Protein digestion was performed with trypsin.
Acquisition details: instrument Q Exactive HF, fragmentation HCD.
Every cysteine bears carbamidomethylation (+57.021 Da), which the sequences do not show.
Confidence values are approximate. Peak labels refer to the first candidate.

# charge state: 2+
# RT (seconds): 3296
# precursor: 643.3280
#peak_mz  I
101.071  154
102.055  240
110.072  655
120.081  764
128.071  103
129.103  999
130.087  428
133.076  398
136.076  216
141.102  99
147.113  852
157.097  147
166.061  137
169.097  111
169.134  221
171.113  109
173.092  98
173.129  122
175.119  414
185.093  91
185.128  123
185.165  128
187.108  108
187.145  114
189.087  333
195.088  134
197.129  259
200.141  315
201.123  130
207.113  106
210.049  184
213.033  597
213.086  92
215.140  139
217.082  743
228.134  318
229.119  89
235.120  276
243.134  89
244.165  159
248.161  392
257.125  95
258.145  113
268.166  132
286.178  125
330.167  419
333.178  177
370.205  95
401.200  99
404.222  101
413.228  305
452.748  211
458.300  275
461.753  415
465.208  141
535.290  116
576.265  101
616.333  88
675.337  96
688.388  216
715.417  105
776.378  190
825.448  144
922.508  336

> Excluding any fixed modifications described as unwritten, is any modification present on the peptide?
No, there is none to report.

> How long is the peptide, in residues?
Peptide length = 11 residues.

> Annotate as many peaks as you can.
m/z 147.11: y1+
m/z 248.16: y2+
m/z 458.30: y4+
m/z 688.39: y6+
m/z 825.45: y7+
m/z 413.23: y7++
m/z 922.51: y8+
m/z 461.75: y8++
m/z 535.29: y9++
m/z 217.08: b2+
m/z 129.10: y1-H2O+
m/z 130.09: y1-NH3+
m/z 404.22: y7-H2O++
m/z 452.75: y8-H2O++
m/z 189.09: a2+
m/z 187.15: int(LT-CO)
m/z 197.13: int(LT-H2O)
m/z 215.14: int(LT)
m/z 235.12: int(PH)
m/z 465.21: int(PHTE)
m/z 102.06: imm. E
m/z 110.07: imm. H
m/z 120.08: imm. F

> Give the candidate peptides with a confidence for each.
SEFPHTEPLTK [99%]